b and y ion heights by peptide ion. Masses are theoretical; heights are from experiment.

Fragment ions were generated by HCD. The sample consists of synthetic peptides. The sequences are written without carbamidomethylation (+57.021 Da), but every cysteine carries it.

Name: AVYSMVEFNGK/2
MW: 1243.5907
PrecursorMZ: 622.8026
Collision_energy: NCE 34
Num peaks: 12
147.113 36 y1
171.113 73 b2
204.134 34 y2
318.177 64 y3
334.176 15 b3
421.208 8 b4
465.246 68 y4
594.288 84 y5
693.357 94 y6
824.397 67 y7
911.429 100 y8
1074.492 68 y9

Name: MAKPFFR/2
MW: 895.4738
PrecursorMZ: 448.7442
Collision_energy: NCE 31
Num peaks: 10
175.119 7 y1
203.085 4 b2
283.658 5 y4 2+
322.187 2 y2
347.705 8 y5 2+
383.224 1 y6 2+
469.256 4 y3
566.309 100 y4
694.404 12 y5
765.441 13 y6

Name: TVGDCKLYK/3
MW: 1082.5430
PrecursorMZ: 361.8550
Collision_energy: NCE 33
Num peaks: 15
147.113 100 y1
201.123 26 b2
258.145 2 b3
276.181 3 y4 2+
310.176 69 y2
356.197 66 y5 2+
373.172 1 b4
413.710 17 y6 2+
423.260 39 y3
442.221 31 y7 2+
491.755 2 y8 2+
551.355 20 y4
711.386 22 y5
826.413 3 y6
883.434 15 y7

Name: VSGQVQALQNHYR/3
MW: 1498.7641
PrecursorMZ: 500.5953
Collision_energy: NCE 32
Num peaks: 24
175.119 24 y1
187.108 51 b2
244.129 1 b3
295.146 1 y4 2+
338.182 38 y2
359.175 4 y5 2+
372.188 30 b4
415.717 10 y6 2+
451.236 26 y7 2+
471.256 3 b5
475.241 26 y3
515.265 29 y8 2+
564.799 49 y9 2+
589.284 51 y4
599.315 1 b6
628.828 9 y10 2+
657.339 35 y11 2+
670.352 2 b7
700.855 60 y12 2+
717.343 70 y5
830.427 63 y6
901.464 100 y7
1029.522 76 y8
1128.591 26 y9

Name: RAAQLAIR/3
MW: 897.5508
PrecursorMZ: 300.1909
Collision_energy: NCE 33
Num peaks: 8
175.119 100 y1
228.146 40 b2
288.203 52 y2
299.183 81 b3
359.240 93 y3
427.241 61 b4
472.324 30 y4
540.325 6 b5

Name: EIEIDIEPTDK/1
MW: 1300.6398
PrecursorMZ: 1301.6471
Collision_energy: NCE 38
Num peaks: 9
147.113 28 y1
243.134 58 b2
262.140 51 y2
363.187 36 y3
372.177 47 b3
460.240 100 y4
589.283 8 y5
600.288 14 b5
702.367 5 y6

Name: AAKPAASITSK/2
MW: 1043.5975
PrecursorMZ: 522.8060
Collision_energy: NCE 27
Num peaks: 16
143.081 1 b2
147.113 7 y1
234.145 3 y2
271.176 4 b3
299.171 1 b7 2+
335.193 3 y3
368.229 2 b4
387.721 6 y8 2+
451.769 20 y9 2+
487.287 2 y10 2+
535.309 2 y5
606.346 3 y6
677.383 4 y7
774.436 100 y8
898.499 3 b10
902.531 3 y9

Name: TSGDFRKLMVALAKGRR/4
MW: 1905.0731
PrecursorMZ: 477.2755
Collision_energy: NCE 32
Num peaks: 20
175.119 7 y1
189.087 11 b2
258.672 1 y4 2+
294.190 2 y5 2+
350.732 2 y6 2+
361.135 1 b4
372.234 6 y10 3+
386.251 5 y7 2+
388.242 3 y3
435.785 7 y8 2+
453.246 2 b8 2+
466.966 1 y12 3+
501.305 14 y9 2+
515.989 63 y13 3+
554.331 6 y14 3+
557.848 4 y10 2+
573.338 89 y15 3+
587.374 2 y5
602.349 100 y16 3+
621.895 2 y11 2+